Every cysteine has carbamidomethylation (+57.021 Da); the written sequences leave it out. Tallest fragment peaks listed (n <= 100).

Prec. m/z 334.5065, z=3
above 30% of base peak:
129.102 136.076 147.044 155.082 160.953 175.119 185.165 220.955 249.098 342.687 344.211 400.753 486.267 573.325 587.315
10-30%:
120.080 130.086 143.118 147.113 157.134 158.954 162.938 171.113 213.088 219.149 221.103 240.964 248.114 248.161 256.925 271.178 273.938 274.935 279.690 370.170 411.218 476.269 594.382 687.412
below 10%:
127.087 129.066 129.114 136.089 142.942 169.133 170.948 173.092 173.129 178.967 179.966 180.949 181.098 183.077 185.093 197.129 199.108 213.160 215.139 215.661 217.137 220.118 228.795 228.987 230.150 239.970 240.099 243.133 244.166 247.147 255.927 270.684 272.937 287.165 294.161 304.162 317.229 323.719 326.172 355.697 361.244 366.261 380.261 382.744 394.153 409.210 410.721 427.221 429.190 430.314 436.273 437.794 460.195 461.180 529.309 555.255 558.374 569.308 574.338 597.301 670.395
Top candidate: YQHPDLTK
Conf.: 0.99
Elemental formula: C45H68N12O14 | Calculated monoisotopic mass: 1000.4978 Da | Mass error: -0.1 ppm | Explained intensity: 20% | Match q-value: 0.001 | Stretches of unproven order: Y1-Q2
Assignments: 147.113 y1 +K; 248.161 y2 +T; 361.244 y3 +L; 476.269 y4 +D; 573.325 y5 +P; 287.165 y5^2+; 355.697 y6^2+ +H; 429.190 b3 +YQH; 129.102 y1-18; 130.086 y1-17; 230.150 y2-18; 410.721 y7-18^2+; 411.218 y7-17^2+; 136.076 imm(Y)

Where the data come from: Sample conditions: organism: Metallosphaera javensis; material: whole cells; treatment: none (host monoculture). Proteolytic enzyme: trypsin. Fragmentation: HCD; instrument: Orbitrap Exploris 480.